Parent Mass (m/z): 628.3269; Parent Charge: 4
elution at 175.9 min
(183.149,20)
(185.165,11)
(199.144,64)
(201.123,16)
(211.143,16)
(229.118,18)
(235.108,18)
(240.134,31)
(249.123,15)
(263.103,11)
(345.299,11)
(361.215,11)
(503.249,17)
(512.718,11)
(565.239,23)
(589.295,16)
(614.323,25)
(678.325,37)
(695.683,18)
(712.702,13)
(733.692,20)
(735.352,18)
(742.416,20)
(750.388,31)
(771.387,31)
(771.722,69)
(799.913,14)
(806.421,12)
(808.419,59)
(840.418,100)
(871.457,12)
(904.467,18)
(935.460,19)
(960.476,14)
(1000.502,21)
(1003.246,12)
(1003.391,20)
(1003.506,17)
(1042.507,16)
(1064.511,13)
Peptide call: VVLDFEKPLYELEEKLNEM(+15.99)R
Estimated confidence: 0.99
Runners-up: none in contention
Modified residues: oxidation on M19
Molecular formula: C113H180N26O36S
Monoisotopic mass: 2509.2774 Da
Explained intensity: 75%
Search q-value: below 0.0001
Source protein: Acetyl-coenzyme A carboxylase carboxyl transferase subunit alpha (accA, Q8KG09)
Residues: 5-24
Measured neutral mass: 2509.278 Da
Order taken from the database: D4-E6, P8-L9, Y10-E11, N17-R20
Interpreted peaks:
183.149	internal PL-CO
199.144	b2
201.123	internal LD-CO
211.143	internal PL
229.118	internal LD
235.108	internal DF-CO
263.103	internal DF
503.249	internal PLYE
565.239	y4
589.295	y9 2+
614.323	y5-CH4SO
678.325	y5
733.692	y17 3+
735.352	y11 2+
742.416	y6-CH4SO
771.387	y18 3+
771.722	y18 3+ isotope
806.421	y6
808.419	y13-CH4SO 2+
840.418	y13 2+
871.457	y7-CH4SO
904.467	y14 2+
935.460	y7
960.476	y15-NH3 2+
1000.502	y8-CH4SO
1064.511	y8

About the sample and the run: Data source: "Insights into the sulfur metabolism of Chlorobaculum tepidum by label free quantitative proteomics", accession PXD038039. Source species: Chlorobaculum tepidum TLS. Cleaved with trypsin. Fragmentation was done with HCD.